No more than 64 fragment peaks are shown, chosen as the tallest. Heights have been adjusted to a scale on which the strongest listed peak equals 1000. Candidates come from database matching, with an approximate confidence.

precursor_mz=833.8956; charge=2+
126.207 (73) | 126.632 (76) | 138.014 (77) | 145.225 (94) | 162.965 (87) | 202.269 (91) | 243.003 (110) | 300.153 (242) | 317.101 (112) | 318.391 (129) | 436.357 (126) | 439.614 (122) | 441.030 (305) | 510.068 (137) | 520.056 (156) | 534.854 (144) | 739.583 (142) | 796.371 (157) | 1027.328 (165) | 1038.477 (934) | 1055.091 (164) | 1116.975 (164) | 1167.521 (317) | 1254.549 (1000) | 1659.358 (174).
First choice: EGLLSEGNAAYNWSR [highly likely, 90%]
PTMs: none | Elemental formula: C72H107N21O25 | Mass error: +1.2 ppm | Backbone bonds with an ion: 5 of 14 | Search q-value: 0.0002 | Order not fixed by the main ion series: E1-L3, G7-A9, A10-R15
Identified fragments: [(300.153, "b3"), (796.371, "y6"), (1038.477, "y9"), (1167.521, "y10"), (1254.549, "y11")]

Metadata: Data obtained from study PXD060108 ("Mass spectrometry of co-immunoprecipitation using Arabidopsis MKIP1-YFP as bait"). The origin of the sample is Arabidopsis thaliana. Conditions of this sample: strain: Col-0; extract: anti-YFP co-immunoprecipitate. The enzyme used for digestion was trypsin. The instrument was Q Exactive. Processing: isotope clusters collapsed and converted to charge 1; other peaks left as measured.